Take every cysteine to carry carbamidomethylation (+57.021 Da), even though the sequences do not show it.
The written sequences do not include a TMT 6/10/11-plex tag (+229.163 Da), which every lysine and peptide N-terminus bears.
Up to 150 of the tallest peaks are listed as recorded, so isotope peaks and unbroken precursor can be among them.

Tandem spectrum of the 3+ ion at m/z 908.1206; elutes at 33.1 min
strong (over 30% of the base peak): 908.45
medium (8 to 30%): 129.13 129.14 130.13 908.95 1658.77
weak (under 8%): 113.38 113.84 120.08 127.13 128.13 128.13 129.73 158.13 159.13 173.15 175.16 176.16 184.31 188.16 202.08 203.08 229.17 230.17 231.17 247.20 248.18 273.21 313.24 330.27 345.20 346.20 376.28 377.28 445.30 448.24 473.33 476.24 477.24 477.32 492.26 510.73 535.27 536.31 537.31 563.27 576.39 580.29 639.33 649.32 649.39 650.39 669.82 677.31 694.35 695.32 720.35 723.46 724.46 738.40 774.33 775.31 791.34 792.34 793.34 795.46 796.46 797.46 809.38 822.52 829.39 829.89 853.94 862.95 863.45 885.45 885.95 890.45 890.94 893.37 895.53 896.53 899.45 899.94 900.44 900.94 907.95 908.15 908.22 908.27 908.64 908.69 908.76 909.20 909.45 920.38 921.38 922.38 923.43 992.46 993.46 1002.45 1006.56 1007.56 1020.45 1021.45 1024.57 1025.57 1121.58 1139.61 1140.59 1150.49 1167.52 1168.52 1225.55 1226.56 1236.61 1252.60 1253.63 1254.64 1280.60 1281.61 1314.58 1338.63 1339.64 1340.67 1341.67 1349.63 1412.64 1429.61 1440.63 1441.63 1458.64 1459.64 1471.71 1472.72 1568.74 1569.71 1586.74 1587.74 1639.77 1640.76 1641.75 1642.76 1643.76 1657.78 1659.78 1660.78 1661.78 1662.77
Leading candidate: VSYN(deam)DGGSTNISTDDGSVFVTK
Assignment confidence: 85%
PTMs: deamidation on N4
Molecular formula: C111[13C]8H186N26[15N]2O44
Monoisotopic mass: 2721.3387 Da
Mass error: +0.5 ppm
Bonds covered: 10 of 21
Neutral mass: 2721.340 Da
Order not fixed by the main ion series: V1-N4, S8-N10, S12-S17
Matched peaks: immonium F = 120.08, reporter ion = 127.13, reporter ion = 128.13, reporter ion = 128.13, reporter ion = 129.13, reporter ion = 129.14, reporter ion = 130.13, whole tag = 230.17, whole tag M+1 = 231.17, y1 = 376.28, y1 M+1 = 377.28, y2 = 477.32, y3 = 576.39, b4 = 694.35, y4 = 723.46, y4 M+1 = 724.46, b5 = 809.38, y5 = 822.52, b7 = 923.43, b8-H2O = 992.46, b8-H2O M+1 = 993.46, b10 = 1225.55, b10 M+1 = 1226.56, b11 = 1338.63, b11 M+1 = 1339.64

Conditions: The sample comes from Chryseobacterium sp. P567. Proteolysis was carried out with trypsin. The instrument in this experiment was Orbitrap Exploris 480; ions were fragmented by HCD.